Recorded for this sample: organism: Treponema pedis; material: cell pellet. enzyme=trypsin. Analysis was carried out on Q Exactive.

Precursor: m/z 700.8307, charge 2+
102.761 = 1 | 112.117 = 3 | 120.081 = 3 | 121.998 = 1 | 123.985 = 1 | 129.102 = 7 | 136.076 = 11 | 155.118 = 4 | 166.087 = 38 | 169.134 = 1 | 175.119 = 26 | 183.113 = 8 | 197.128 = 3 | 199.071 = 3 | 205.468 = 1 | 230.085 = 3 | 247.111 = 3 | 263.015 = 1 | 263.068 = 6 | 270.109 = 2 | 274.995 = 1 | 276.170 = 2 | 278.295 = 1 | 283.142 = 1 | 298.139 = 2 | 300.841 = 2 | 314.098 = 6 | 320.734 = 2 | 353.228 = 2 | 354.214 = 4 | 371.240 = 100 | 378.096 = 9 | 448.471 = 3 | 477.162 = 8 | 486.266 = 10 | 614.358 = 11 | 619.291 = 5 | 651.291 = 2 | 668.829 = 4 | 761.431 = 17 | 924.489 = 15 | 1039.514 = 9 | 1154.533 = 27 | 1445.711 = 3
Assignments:
mz,ion
175.119,y1 +R
371.240,y3 +PV
486.266,y4 +D
614.358,y5 +K
761.431,y6 +F
924.489,y7 +Y
1039.514,y8 +D
1154.533,y9 +D
651.291,y10(2+) +M(+15.99)
247.111,b2 +VM(+15.99)
477.162,b4 +DD
353.228,y3-18
354.214,y3-17
619.291,y10-64(2+)
183.113,b2-64
298.139,b3-64
668.829,parent-64(2+)
169.134,int(PV-28)
197.128,int(PV)
263.068,int(M(+15.99)D)
276.170,int(FK)
378.096,int(M(+15.99)DD)
120.081,immonium F
136.076,immonium Y
Call: VM(+15.99)DDYFKDPVR - confident
PTMs: oxidation on M2
Molecular formula: C62H93N15O20S
Calculated monoisotopic mass: 1399.6442 Da
Cleavages seen: 9 of 10
Neutral mass: 1399.647 Da